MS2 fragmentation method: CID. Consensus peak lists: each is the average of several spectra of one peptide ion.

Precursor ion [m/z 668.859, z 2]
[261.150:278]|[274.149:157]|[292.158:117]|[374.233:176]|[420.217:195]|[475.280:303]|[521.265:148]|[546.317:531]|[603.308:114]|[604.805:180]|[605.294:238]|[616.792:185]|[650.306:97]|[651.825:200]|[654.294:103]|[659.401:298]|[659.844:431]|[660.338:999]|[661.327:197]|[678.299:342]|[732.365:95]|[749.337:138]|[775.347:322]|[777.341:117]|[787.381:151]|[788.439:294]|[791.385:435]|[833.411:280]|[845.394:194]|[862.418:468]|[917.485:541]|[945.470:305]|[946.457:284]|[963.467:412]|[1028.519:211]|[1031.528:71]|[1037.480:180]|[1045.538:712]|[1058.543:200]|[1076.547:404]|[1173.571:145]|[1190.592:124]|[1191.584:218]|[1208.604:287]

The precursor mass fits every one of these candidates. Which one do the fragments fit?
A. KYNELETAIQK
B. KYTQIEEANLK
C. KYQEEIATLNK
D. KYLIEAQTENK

Candidate C: KYQEEIATLNK.

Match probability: 99%
Interpreted peaks: 261.150 (y2), 274.149 (b2-H2O), 292.158 (b2), 374.233 (y3), 420.217 (b3), 475.280 (y4), 546.317 (y5), 604.805 (y10(2+)), 650.306 (a5), 659.401 (y6), 659.844 (prec-H2O(2+)), 660.338 (prec-NH3(2+)), 678.299 (b5), 788.439 (y7), 791.385 (b6), 845.394 (b7-NH3), 862.418 (b7), 917.485 (y8), 963.467 (b8), 1028.519 (y9-NH3), 1045.538 (y9), 1058.543 (b9-H2O), 1076.547 (b9), 1173.571 (b10-NH3), 1190.592 (b10), 1191.584 (y10-NH3), 1208.604 (y10)